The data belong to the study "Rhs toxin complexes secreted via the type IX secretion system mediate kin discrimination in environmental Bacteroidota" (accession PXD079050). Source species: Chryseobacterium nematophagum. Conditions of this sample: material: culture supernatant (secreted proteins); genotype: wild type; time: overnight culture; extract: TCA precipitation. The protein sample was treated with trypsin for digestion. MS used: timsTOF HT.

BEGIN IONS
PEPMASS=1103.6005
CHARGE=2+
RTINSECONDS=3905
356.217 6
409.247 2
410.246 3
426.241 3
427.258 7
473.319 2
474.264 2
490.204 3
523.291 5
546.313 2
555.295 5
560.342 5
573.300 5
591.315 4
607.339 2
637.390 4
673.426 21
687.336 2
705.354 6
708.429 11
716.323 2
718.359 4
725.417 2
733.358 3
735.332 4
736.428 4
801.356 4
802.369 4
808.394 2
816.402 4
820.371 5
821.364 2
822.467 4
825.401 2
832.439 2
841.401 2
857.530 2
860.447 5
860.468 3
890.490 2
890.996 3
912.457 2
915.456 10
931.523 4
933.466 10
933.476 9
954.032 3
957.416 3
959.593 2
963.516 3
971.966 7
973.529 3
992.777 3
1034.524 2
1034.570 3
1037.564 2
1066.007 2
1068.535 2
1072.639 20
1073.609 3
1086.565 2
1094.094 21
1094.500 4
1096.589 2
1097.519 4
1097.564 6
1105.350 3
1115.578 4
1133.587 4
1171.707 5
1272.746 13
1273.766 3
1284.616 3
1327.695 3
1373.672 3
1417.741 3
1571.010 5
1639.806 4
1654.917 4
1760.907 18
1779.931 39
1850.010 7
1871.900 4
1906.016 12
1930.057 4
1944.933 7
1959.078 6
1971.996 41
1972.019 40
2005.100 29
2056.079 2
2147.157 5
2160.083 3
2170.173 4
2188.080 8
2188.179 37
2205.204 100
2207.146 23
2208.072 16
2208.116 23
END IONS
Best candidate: TVVGSFNDITVNTAIISNIVK isolated at M+1
Conf.: 90%
Other possibilities: none
Monoisotopic mass: 2204.2052 Da; Intensity explained: 36%
Ion assignments:
2205.204  precursor
2005.100  y_19
1094.094  precursor-H2O 2+
673.426  y_6
1072.639  y_10
1272.746  y_12
1906.016  y_18
915.456  b_9-H2O
933.466  b_9
705.354  b_7
573.300  b_6-H2O
1171.707  y_11
820.371  b_8
560.342  y_5
591.315  b_6
1133.587  b_11
1115.578  b_11-H2O
802.369  b_8-H2O
426.241  b_5-H2O
1034.524  b_10
687.336  b_7-H2O